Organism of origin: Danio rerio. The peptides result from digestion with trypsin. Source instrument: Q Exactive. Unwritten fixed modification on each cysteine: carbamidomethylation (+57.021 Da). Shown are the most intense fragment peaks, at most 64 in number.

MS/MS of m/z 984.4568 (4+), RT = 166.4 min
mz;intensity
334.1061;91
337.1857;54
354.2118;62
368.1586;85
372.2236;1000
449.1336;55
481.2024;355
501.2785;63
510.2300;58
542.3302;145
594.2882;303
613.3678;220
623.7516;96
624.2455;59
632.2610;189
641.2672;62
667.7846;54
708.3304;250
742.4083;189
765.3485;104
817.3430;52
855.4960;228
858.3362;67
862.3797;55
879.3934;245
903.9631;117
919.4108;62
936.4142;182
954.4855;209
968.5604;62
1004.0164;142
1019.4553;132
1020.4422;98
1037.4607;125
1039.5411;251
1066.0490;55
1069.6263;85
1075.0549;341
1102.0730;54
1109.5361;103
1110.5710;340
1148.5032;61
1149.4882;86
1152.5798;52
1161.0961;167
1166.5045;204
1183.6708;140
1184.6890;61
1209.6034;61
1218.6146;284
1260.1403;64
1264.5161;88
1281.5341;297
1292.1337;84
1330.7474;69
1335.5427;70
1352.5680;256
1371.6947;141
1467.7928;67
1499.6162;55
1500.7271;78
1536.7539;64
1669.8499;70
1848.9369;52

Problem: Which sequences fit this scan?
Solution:
1. [Acetyl]-ATEHINGNGTEDAM[Oxidation]DTAAAVTHSDHFNTLLEAGLPQK, probability 99%

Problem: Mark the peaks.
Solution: 372.2236 = y3; 542.3302 = y5; 613.3678 = y6; 742.4083 = y7; 855.4960 = y8; 1069.6263 = y10; 1183.6708 = y11; 1330.7474 = y12; 1467.7928 = y13; 1669.8499 = y15; 903.9631 = y16^2; 954.4855 = y17^2; 1004.0164 = y18^2; 1039.5411 = y19^2; 1075.0549 = y20^2; 1110.5710 = y21^2; 1161.0961 = y22^2; 1218.6146 = y23^2; 1292.1337 = y24^2; 481.2024 = b4; 594.2882 = b5; 708.3304 = b6; 765.3485 = b7; 879.3934 = b8; 936.4142 = b9; 1037.4607 = b10; 1166.5045 = b11; 1281.5341 = b12; 641.2672 = b12^2; 1352.5680 = b13; 1499.6162 = b14; 858.3362 = b16^2; 354.2118 = y3-H2O; 1066.0490 = y20-H2O^2; 1102.0730 = y21-NH3^2; 1152.5798 = y22-NH3^2; 1209.6034 = y23-H2O^2; 862.3797 = b8-NH3; 1019.4553 = b10-H2O; 1020.4422 = b10-NH3; 510.2300 = b10-H2O^2; 1148.5032 = b11-H2O; 1149.4882 = b11-NH3; 1264.5161 = b12-NH3; 632.2610 = b12-H2O^2; 1335.5427 = b13-NH3; 667.7846 = b13-H2O^2; 334.1061 = internal DAM[Oxidation]; 368.1586 = internal TEH; 449.1336 = internal DAM[Oxidation]D